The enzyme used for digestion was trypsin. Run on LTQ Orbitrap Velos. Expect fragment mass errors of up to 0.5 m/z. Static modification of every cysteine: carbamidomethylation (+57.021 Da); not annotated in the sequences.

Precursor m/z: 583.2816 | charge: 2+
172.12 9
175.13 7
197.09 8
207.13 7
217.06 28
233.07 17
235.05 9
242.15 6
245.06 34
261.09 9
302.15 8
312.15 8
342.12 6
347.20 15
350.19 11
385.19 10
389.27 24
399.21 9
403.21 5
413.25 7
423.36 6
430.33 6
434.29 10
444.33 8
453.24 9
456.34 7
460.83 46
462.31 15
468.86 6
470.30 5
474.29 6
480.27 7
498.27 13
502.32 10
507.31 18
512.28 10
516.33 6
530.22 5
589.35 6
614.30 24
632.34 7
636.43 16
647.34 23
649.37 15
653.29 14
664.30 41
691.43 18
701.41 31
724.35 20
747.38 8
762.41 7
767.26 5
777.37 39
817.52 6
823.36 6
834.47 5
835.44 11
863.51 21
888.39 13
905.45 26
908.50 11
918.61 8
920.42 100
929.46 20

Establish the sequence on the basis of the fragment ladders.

Converting the precursor at m/z 583.2816 (2+) to neutral mass gives 1164.549 Da.

y series from the C-terminal end, starting value H2O + H+ (19.018):
y1 175.13: +156.11 = R
y3 347.20: +172.07 = possibly A + T, or D + G (order not shown)
y4 462.31: +115.11 = D
y6 664.30: +201.99 = possibly A + M, or D + S, or T + T (order not shown)
y7 777.37: +113.07 = L/I
y8 905.45: +128.08 = K/Q
Last y ion to whole peptide (MH+): 260.11 = possibly E + M, or F + L/I, or L/I + M(+15.99), or P + Y (order not shown)

In the b series, reading runs from the N-terminus and begins at a proton (1.007):
b2 261.09: +260.08 = possibly E + M, or F + L/I, or L/I + M(+15.99), or P + Y (order not shown)
b3 389.27: +128.18 = K/Q
b4 502.32: +113.05 = L/I
b5 589.35: +87.03 = S

Across the two ladders, b 589.35 to the complement of y 462.31: 114.90 = D

What the steps support is {260.08}(K/Q)LSDD{172.07}R; they leave the rest open. Each L may be isoleucine.

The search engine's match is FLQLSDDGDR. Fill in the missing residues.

FL accounts for the 260.08 gap (calc. 260.152).
GD accounts for the 172.07 gap (calc. 172.048).
Peptide mass: 1164.541 Da (calculated).

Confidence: 0.99
Peak annotations:
  175.13 y1
  347.20 y3
  462.31 y4
  664.30 y6
  777.37 y7
  905.45 y8
  453.24 y8²⁺
  261.09 b2
  389.27 b3
  502.32 b4
  589.35 b5
  888.39 y8-NH3
  474.29 a4